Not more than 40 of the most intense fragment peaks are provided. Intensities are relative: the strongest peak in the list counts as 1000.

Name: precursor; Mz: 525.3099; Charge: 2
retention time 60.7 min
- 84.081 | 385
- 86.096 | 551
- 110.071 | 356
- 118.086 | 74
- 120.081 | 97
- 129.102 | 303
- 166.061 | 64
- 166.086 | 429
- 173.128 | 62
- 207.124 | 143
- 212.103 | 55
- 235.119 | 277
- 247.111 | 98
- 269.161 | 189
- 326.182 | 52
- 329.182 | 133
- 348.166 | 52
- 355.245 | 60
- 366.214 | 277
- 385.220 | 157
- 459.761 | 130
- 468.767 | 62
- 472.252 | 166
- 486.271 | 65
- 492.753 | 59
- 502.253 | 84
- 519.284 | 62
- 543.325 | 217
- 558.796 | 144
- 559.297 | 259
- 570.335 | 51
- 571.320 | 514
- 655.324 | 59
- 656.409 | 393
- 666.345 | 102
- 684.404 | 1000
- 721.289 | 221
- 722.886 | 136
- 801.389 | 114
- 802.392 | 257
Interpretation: RIDSVIPHI
Posterior probability: 0.99
PTMs: none
Monoisotopic mass: 1048.6029 Da
Explained intensity: 55%
Neutral mass: 1048.605 Da
Order not shown by the fragments: R1-D3
Identified fragments:
86.096: Imm-L/I
110.071: Imm-H
207.124: int PH-CO
235.119: int PH
269.161: y2+
366.214: y3+
385.220: b3+
459.761: b8++
472.252: b4+
543.325: a5+
571.320: b5+
656.409: a6+
684.404: b6+

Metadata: The material is from Homo sapiens. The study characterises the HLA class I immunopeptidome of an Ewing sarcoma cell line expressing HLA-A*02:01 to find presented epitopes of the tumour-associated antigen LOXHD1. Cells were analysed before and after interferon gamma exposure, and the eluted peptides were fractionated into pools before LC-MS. Recorded for this sample: run type: fraction series; strain: SK-N-MC expressing HLA-A*02:01; material: cells; health: Ewing sarcoma; treatment: interferon gamma; dose: 100 IU/mL; time: 24 h; extract: HLA class I peptides (bb7.2 immunoprecipitation); fraction: 3. The spectra come from peptides that were not subjected to protease digestion. Mass spectrometer Orbitrap Fusion, fragmentation HCD.